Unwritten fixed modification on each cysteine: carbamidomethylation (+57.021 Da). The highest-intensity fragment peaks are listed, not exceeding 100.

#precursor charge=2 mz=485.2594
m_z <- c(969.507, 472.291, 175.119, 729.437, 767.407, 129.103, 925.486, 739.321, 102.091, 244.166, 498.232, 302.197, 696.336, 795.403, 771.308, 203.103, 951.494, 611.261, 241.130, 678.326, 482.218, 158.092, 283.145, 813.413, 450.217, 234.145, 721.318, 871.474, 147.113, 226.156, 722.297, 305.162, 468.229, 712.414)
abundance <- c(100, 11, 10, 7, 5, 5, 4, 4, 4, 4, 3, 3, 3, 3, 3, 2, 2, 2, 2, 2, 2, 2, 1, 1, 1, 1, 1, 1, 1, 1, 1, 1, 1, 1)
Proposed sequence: [Gln->pyro-Glu]-QETRPTVR
Estimated confidence: 0.99
Modifications: cyclisation to pyroglutamate on the N-terminus; Elemental formula: C40H68N14O14; Calculated monoisotopic mass: 968.5039 Da; Precursor error: +0.3 ppm; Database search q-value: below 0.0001; Protein match: NADH dehydrogenase [ubiquinone] iron-sulfur protein 3, mitochondrial (g.18776, A0A1B6ERE2); Position in protein: 43-50; Precursor neutral mass: 968.504 Da; Order taken from the database: Q1-E2, T3-R4, P5-T6
Peak labels: {"158.092": "y1-17", "175.119": "y1", "472.291": "y4", "498.232": "b4", "678.326": "b6-18", "696.336": "b6", "712.414": "y6-17", "729.437": "y6", "767.407": "a7", "795.403": "b7"}

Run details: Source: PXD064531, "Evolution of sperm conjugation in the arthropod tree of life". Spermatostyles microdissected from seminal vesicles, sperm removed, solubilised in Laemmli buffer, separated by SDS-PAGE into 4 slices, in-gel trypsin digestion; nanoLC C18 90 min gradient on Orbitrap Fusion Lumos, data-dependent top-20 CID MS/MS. Sample details: organism: Cuerna striata; material: spermatostyles (pooled from several males); extract: SDS-PAGE gel slice, in-gel tryptic digest; fraction: gel slice 2. The proteins were cleaved with trypsin. MS used: Orbitrap Fusion Lumos.